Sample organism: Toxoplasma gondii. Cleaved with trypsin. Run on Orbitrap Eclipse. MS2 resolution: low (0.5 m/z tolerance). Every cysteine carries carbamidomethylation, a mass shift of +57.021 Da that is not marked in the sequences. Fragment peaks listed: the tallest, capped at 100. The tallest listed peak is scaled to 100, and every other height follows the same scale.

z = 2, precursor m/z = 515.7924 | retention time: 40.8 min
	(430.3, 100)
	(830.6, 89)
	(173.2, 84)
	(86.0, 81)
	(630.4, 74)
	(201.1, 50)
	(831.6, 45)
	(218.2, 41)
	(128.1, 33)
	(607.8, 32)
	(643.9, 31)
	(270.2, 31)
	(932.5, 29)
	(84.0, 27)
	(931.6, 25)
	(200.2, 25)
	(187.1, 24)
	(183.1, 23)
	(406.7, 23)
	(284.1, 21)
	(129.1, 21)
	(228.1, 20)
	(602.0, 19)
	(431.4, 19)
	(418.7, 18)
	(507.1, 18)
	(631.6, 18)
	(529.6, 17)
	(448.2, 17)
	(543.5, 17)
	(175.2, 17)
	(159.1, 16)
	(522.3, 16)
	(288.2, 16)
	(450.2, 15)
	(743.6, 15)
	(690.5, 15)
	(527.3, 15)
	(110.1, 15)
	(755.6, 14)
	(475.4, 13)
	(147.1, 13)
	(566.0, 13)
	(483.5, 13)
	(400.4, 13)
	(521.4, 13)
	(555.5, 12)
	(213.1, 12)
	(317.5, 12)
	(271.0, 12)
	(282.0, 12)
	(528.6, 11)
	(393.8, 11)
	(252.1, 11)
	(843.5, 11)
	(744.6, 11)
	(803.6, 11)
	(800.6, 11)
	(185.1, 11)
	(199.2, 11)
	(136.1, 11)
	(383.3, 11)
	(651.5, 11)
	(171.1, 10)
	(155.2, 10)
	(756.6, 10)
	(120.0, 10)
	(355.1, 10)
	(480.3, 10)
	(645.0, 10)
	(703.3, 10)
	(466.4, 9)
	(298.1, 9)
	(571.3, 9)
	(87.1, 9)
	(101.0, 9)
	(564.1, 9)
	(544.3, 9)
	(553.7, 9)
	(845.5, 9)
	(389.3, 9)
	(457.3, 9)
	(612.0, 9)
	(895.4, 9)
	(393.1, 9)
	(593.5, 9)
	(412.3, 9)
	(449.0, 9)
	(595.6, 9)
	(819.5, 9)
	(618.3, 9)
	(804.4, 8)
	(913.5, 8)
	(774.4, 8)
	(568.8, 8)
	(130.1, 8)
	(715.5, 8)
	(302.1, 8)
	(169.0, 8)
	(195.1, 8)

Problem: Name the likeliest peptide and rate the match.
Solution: VTSLSLPDAK (0.99)

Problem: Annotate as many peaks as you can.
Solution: imm(L/I) (86.0), y1 (147.1), a2 (173.2), b2-H2O (183.1), y2-H2O (200.2), b2 (201.1), y2 (218.2), b3-H2O (270.2), b3 (288.2), b4-H2O (383.3), y4 (430.3), y4 M+1 (431.4), y6 (630.4), y6 M+1 (631.6), y7 (743.6), y8 (830.6), y8 M+1 (831.6), y9-H2O (913.5), y9 (931.6)

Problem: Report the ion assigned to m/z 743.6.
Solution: That peak, m/z 743.6, is y7: the last 7 residues (LSLPDAK), charge 1+.

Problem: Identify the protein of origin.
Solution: Uncharacterized protein (TGME49_253140, S8F7L6), residues 145 to 154.

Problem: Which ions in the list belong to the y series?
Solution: y1, y2, y4, y6, y7, y8 and y9.

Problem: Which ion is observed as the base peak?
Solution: m/z 430.3 is labelled y4, which refers to the last 4 residues (PDAK), charge 1+.